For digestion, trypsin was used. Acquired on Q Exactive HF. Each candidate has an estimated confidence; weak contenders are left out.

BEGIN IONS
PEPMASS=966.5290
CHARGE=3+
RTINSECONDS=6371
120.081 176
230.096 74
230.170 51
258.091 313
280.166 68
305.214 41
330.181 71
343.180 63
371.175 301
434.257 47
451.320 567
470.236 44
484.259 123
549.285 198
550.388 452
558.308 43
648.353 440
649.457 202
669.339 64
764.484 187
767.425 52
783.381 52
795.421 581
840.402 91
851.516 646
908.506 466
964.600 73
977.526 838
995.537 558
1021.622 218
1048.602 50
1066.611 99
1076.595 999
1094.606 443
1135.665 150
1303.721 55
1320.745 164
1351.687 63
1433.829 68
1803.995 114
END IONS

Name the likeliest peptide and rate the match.
(+304.21)-EDVFLSVPC(+57.02)ILGQNGISDVVK(+304.21) - 0.90

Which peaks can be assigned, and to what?
451.320 y1 | 550.388 y2 | 649.457 y3 | 764.484 y4 | 851.516 y5 | 964.600 y6 | 1021.622 y7 | 1135.665 y8 | 1320.745 y10 | 1433.829 y11 | 1803.995 y14 | 434.257 b1 | 549.285 b2 | 648.353 b3 | 795.421 b4 | 908.506 b5 | 995.537 b6 | 1094.606 b7 | 1351.687 b9 | 1303.721 y10-NH3 | 977.526 b6-H2O | 1076.595 b7-H2O | 767.425 a4 | 1066.611 a7 | 230.096 int. PC(+57.02)-CO | 258.091 int. PC(+57.02) | 371.175 int. PC(+57.02)I | 484.259 int. PC(+57.02)IL | 669.339 int. PC(+57.02)ILGQ | 120.081 imm. F | 305.214 intact tag

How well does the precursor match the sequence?
The error is -7.4 ppm, given a calculated m/z of 966.5361.